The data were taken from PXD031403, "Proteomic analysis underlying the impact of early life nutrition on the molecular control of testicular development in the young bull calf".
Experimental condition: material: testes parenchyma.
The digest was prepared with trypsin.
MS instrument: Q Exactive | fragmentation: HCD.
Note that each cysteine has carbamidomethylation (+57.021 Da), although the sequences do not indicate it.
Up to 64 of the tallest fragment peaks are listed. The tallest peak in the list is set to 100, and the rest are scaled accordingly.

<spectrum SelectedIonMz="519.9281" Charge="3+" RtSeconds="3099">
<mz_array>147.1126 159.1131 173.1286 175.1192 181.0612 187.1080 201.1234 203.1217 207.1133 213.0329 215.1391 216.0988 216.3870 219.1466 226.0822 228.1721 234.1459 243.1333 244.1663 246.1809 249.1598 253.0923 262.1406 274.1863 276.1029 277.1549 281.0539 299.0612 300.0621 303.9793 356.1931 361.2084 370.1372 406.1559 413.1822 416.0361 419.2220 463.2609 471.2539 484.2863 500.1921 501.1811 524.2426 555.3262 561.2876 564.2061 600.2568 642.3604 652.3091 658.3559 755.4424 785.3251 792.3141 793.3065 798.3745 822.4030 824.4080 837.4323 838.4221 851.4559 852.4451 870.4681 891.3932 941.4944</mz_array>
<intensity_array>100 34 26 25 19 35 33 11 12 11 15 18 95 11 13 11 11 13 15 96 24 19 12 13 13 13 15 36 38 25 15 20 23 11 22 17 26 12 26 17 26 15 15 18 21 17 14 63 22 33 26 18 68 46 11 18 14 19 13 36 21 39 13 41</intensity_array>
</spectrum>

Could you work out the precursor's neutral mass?
1556.762 Da, calculated as (m/z − 1.00728) × 3.

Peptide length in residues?
Peptide length = 15 residues.

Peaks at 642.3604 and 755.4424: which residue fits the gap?
That is a gap of 113.0820, so it matches leucine or isoleucine (L/I) (residue mass 113.0841).

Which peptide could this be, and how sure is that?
{"QNSGMVADLSAHSLK": "99%"}

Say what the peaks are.
147.11: y1+, 226.08: b2-NH3+, 276.10: SGM internal, 370.14: b4-NH3+, 471.25: y9++, 484.29: y4+, 500.19: b5-H2O+, 501.18: b5-NH3+, 555.33: y5+, 642.36: y6+, 755.44: y7+, 785.33: b8-H2O+, 852.45: y8-H2O+, 870.47: y8+, 941.49: y9+